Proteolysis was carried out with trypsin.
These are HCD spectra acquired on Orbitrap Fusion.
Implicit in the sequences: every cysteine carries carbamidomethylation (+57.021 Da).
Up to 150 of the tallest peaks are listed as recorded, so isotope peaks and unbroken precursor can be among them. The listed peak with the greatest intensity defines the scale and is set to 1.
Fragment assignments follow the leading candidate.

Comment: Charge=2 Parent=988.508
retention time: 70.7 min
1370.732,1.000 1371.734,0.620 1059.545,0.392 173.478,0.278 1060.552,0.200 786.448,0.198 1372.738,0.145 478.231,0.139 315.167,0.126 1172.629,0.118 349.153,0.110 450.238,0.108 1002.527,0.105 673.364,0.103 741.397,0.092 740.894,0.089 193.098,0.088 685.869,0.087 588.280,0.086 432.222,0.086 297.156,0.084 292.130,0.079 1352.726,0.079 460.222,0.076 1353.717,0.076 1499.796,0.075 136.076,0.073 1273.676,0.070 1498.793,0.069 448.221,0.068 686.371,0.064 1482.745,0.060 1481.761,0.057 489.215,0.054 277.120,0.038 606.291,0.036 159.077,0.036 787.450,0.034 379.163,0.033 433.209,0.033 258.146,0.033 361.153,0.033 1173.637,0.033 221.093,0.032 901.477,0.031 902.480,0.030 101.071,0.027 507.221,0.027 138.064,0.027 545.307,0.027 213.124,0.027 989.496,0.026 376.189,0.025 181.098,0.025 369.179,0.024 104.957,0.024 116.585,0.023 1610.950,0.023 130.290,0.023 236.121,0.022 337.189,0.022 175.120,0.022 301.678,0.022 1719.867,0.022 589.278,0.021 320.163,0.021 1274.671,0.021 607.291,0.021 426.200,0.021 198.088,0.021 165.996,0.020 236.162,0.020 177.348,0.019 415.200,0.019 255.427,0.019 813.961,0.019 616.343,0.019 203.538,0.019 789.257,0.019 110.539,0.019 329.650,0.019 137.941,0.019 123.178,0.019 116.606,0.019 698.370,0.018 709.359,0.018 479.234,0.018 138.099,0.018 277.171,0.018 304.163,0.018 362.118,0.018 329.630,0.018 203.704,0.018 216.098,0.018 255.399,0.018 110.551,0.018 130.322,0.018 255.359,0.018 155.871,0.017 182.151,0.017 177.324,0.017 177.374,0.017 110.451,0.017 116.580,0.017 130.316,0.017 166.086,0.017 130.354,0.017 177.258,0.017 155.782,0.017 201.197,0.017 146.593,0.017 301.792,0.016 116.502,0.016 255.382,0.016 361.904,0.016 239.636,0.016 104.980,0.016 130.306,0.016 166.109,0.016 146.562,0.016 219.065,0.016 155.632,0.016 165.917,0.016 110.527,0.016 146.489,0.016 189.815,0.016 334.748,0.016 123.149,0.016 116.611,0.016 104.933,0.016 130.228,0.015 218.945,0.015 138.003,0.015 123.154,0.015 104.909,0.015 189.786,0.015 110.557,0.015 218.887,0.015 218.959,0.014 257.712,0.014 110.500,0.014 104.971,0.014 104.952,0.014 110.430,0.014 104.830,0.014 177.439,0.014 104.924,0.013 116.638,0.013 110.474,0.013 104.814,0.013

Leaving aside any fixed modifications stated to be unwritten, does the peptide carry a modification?
Negative.

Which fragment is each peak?
* 101.07 = Imm-Q
* 136.08 = Imm-Y
* 159.08 = b2
* 175.12 = y1
* 193.10 = int GY-CO
* 221.09 = int GY
* 258.15 = b3
* 292.13 = int YQ
* 297.16 = b4-H2O
* 304.16 = y2
* 315.17 = b4
* 320.16 = int VGY
* 349.15 = int GYQ
* 415.20 = y3-NH3
* 432.22 = y3
* 448.22 = int VGYQ
* 450.24 = a5
* 460.22 = b5-H2O
* 478.23 = b5
* 479.23 = b5 isotope
* 545.31 = y4
* 588.28 = b6-H2O
* 606.29 = b6
* 607.29 = b6 isotope
* 616.34 = y5
* 673.36 = y6
* 685.87 = y13++
* 686.37 = y13++ isotope
* 740.89 = y14-H2O++
* 741.40 = y14-H2O++ isotope
* 786.45 = y7
* 787.45 = y7 isotope
* 901.48 = y8
* 902.48 = y8 isotope
* 1002.53 = y9
* 1059.55 = y10
* 1060.55 = y10 isotope
* 1172.63 = y11
* 1173.64 = y11 isotope
* 1273.68 = y12
* 1274.67 = y12 isotope
* 1352.73 = y13-H2O
* 1370.73 = y13
* 1371.73 = y13 isotope
* 1372.74 = y13 2nd isotope
* 1481.76 = y14-NH3
* 1498.79 = y14
* 1499.80 = y14 isotope

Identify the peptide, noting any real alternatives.
SAVGYQPTLGTDLGALQER, probability 0.99

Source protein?
ATP synthase subunit beta (atpD, Q72E04), residues 271 to 289.